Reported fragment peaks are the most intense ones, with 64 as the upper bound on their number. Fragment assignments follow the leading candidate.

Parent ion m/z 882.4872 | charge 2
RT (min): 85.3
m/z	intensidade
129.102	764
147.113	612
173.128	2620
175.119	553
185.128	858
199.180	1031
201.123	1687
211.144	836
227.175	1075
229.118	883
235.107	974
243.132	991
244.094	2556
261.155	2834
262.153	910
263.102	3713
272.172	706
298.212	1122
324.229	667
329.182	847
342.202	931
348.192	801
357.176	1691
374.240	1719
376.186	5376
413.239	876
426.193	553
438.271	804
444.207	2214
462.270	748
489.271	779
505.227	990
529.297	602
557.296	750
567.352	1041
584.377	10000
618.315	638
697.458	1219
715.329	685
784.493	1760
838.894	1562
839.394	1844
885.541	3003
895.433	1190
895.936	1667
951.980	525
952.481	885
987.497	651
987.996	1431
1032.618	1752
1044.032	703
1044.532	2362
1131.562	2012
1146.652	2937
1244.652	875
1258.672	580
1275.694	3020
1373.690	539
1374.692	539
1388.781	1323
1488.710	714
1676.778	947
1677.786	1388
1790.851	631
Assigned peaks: 147.11 y1, 261.16 y2, 374.24 y3, 584.38 y5, 697.46 y6, 784.49 y7, 885.54 y8, 1146.65 y10, 1275.69 y11, 1388.78 y12, 263.10 b2, 376.19 b3, 489.27 b4, 618.32 b5, 129.10 y1-H2O, 567.35 y5-NH3, 1258.67 y11-NH3, 715.33 b6-NH3, 1373.69 b12-NH3, 235.11 a2, 348.19 a3, 173.13 internal SL-CO, 199.18 internal IL-CO, 201.12 internal SL, 211.14 internal LP, 227.18 internal IL, 229.12 internal DI, 243.13 internal LE, 244.09 internal EN, 324.23 internal LPL, 342.20 internal DIL, 357.18 internal LEN, 438.27 internal PLLN, 1374.69 b12-NH3 isotope
Best match: FDILENFTSLPLLNK
Match confidence: almost certain
Could also be: nothing close
Modifications: none
Chemical formula: C83H130N18O24
Monoisotopic mass: 1762.9505 Da
Explained intensity: 65%
Bonds covered: 11 of 14
Organism: Psylliodes chrysocephalus
Order not shown by the fragments: F1-D2, N6-F7, P11-L12

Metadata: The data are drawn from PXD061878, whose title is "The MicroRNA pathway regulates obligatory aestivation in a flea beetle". Species: Psylliodes chrysocephalus. Conditions of this sample: material: whole body, adult females (pool of 4). The peptides come from proteins digested with trypsin. The instrument in this experiment was Q Exactive; ions were fragmented by HCD.